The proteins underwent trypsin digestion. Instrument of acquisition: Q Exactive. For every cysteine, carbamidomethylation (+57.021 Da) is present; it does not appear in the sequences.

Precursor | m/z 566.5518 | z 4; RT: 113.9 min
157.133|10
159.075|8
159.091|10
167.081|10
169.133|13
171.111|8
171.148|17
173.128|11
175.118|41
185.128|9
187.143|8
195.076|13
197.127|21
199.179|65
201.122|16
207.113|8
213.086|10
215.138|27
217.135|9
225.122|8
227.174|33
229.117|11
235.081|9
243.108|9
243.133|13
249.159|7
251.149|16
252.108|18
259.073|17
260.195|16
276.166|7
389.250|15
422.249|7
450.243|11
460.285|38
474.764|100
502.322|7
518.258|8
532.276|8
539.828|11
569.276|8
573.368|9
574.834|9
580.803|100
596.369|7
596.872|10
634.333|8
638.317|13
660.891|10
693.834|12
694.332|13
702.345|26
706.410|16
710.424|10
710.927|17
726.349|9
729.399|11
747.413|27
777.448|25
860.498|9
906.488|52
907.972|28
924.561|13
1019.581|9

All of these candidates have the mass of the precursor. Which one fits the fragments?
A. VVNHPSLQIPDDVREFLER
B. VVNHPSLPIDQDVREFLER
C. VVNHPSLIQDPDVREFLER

Chosen: C (VVNHPSLIQDPDVREFLER). Matched b and y ions per candidate: 7 for A, 6 for B and 10 for C.

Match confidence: high, 99%
Marked peaks: 474.764 -> y7^2, 580.803 -> y9^2, 175.118 -> y1, 747.413 -> b7, 702.345 -> y11^2, 171.148 -> a2, 638.317 -> y10^2, 694.332 -> y11-17^2+i, 693.834 -> y11-17^2, 450.243 -> b4, 729.399 -> b7-18, 860.498 -> b8, 634.333 -> b6, 532.276 -> y8^2, 422.249 -> a4